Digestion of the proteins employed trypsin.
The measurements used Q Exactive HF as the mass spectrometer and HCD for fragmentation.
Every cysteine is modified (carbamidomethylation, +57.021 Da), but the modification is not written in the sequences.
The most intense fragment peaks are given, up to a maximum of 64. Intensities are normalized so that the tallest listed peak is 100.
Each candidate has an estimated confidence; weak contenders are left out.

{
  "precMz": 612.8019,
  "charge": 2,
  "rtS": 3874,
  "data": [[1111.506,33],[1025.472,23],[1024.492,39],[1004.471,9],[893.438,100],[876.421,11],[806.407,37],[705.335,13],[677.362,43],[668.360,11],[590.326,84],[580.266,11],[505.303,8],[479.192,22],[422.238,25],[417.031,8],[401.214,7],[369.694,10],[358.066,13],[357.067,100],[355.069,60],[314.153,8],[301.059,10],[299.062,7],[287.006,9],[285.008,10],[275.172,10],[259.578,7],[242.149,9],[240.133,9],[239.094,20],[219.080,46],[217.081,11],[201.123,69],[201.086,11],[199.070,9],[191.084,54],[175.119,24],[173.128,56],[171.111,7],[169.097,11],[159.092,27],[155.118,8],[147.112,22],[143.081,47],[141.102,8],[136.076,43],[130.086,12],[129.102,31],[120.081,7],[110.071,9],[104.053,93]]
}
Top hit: LSMSESPAFQK (99%)
Theoretical neutral mass: 1223.5856 Da | Mass error: +3.0 ppm | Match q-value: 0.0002 | Neutral mass: 1223.589 Da | Residues whose order the peaks leave open: P7-A8
Annotation:
147.112 → y1
275.172 → y2
422.238 → y3
590.326 → y5
677.362 → y6
806.407 → y7
893.438 → y8
1111.506 → y10
201.123 → b2
129.102 → y1-H2O
130.086 → y1-NH3
876.421 → y8-NH3
314.153 → b3-H2O
173.128 → a2
141.102 → PA-CO internal
169.097 → PA internal
191.084 → SM-CO internal
199.070 → SE-H2O internal
217.081 → SE internal
219.080 → SM internal
104.053 → immonium M
120.081 → immonium F